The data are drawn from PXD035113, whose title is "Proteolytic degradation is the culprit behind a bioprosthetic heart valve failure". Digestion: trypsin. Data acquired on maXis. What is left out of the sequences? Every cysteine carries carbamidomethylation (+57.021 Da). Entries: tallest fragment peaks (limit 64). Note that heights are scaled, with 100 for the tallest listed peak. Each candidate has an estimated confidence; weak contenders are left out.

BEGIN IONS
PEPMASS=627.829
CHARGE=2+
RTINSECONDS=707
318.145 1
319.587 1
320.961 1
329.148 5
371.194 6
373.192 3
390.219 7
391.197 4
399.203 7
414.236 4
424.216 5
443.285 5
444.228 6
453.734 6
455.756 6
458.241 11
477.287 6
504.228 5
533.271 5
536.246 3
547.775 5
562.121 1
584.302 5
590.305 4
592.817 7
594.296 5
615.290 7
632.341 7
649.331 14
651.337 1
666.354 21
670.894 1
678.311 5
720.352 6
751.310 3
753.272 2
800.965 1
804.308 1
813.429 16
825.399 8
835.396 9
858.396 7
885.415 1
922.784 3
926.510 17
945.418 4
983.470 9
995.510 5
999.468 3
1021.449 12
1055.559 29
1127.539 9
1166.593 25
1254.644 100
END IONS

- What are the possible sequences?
  AQEIFNKYNK - confident, 99%

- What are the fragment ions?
  329.15: b3
371.19: internal-QEI
424.22: y3
649.33: y5-NH3
666.35: y5
813.43: y6
926.51: y7
1055.56: y8
1166.59: y9-NH3
1254.64: prec

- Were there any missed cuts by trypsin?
  missed=1; after K7.

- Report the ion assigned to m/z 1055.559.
  m/z 1055.559 is assigned as y8, that is, the last 8 residues (EIFNKYNK), charge 1+.

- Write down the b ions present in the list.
  b3.